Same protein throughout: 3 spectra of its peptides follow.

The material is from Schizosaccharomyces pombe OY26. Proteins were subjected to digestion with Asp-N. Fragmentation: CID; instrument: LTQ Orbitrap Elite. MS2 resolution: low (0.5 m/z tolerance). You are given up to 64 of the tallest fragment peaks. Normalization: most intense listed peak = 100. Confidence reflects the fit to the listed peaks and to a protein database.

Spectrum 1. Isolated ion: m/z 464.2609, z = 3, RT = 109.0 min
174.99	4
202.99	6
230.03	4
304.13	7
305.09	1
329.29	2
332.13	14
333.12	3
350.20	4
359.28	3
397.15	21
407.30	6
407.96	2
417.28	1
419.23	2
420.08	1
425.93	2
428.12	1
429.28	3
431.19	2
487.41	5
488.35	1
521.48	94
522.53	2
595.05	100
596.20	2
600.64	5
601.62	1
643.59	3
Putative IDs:
* DSFLDNVIKAIR (0.99)
What each peak is: b(2) 202.99 | b(3)-H2O 332.13 | b(3) 350.20 | y(3) 359.28 | y(10)^3 397.15 | y(7)^2 407.30 | y(4) 487.41 | y(4) iso1 488.35 | y(9)^2 521.48 | y(10)^2 595.05

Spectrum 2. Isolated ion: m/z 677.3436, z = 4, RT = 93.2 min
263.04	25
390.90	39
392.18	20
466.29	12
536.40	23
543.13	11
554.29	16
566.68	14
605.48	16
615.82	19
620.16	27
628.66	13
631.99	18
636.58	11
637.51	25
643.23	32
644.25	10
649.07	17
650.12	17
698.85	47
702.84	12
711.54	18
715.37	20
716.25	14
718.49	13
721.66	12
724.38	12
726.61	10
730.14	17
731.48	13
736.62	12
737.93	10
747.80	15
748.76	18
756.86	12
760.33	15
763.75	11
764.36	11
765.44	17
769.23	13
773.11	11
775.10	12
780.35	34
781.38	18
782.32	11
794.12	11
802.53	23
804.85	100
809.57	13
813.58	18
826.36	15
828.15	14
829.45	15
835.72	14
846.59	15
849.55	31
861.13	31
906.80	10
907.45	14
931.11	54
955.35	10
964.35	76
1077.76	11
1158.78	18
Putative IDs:
* DDAKLKEWIIEREWNPEYKPF (0.99)
What each peak is: y(2) 263.04 | y(6)^2 or y(3) 390.90 | b(5) 543.13 | y(4) 554.29 | b(15)^3 643.23 | y(11)^2 747.80 | y(6) 780.35 | y(6) iso1 781.38 | y(12)^2 or b(13)-H2O^2 804.85 | y(13)^2 861.13 | b(14)^2 906.80 | b(15)^2 964.35 | b(18)^2 1158.78

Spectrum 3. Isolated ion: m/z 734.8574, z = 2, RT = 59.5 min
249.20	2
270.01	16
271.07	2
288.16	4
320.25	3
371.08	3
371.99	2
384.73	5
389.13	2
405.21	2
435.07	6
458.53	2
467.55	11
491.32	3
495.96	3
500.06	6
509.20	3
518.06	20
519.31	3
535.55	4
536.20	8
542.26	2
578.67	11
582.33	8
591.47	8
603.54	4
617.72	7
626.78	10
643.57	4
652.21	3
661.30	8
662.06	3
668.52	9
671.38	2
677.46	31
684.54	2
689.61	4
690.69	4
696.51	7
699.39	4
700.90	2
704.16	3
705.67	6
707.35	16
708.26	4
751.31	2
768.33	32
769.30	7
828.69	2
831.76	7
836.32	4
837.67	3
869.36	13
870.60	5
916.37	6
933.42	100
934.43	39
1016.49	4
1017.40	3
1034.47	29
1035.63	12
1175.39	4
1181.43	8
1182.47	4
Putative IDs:
* DTAFTPEERQKF (0.99)
What each peak is: b(3)-H2O 270.01 | b(3) 288.16 | y(3)-NH3 405.21 | b(4) 435.07 | y(7)^2 467.55 | y(8)^2 or b(5)-H2O 518.06 | b(5) 536.20 | y(9)-H2O^2 582.33 | y(9)^2 591.47 | y(10)^2 626.78 | y(11)-H2O^2 668.52 | y(11)^2 677.46 | y(5) 707.35 | y(5) iso1 708.26 | y(6) 836.32 | y(7)-NH3 916.37 | y(7) 933.42 | y(7) iso1 934.43 | y(8)-H2O 1016.49 | y(8) 1034.47 | y(8) iso1 1035.63

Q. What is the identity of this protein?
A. NAD-dependent malic enzyme (mae2, P40375).

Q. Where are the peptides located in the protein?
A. DTAFTPEERQKF (27-38), DSFLDNVIKAIR (226-237), DDAKLKEWIIEREWNPEYKPF (544-564).

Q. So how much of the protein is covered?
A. 8% of the sequence (45 out of 565 residues).